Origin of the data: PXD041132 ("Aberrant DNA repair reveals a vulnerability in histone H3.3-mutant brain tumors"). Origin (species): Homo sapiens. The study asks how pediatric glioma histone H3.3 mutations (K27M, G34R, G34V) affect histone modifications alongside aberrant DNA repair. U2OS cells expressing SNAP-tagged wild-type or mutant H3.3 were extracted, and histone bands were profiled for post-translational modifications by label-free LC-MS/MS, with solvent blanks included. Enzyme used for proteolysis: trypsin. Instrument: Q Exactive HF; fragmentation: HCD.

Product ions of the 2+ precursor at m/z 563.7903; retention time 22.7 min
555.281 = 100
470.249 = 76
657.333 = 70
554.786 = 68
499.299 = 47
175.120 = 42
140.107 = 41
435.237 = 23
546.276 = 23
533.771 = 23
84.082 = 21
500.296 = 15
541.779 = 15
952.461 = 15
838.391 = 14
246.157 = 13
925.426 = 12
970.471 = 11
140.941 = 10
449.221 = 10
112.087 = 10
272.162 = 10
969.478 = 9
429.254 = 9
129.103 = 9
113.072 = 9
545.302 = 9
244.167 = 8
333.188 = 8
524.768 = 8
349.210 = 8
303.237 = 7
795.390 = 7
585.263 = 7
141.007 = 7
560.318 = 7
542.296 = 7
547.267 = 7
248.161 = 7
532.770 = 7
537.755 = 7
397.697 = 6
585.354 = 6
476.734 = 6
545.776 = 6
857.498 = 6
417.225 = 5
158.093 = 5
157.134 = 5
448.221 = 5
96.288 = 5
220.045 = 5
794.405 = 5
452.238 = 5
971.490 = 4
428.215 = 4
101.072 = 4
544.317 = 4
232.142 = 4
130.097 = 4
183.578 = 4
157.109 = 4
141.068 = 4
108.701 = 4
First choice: K[Propionyl]SGGRDHTGR, 85%
Modified residues: propionylation on K1
Formula: C44H75N19O16
Calculated monoisotopic mass: 1125.5639 Da
Precursor error: +1.9 ppm
Bond coverage: 6 of 9
Neutral mass: 1125.566 Da
Order taken from the database: K1-S2, G3-R5
Marked peaks:
  555.281 precursor-17^2
  470.249 y4
  657.333 b6
  554.786 precursor-18^2
  175.120 y1
  952.461 b9
  838.391 y8-17
  925.426 y9-17
  112.087 imm. R-17
  272.162 b2
  244.167 a2
  333.188 y3
  585.263 y5
  542.296 b5
  397.697 b7^2
  476.734 b9^2
  158.093 y1-17
  157.134 a1
  448.221 b8^2
  794.405 b7
  452.238 y4-18
  428.215 y8^2
  232.142 y2
  157.109 y1-18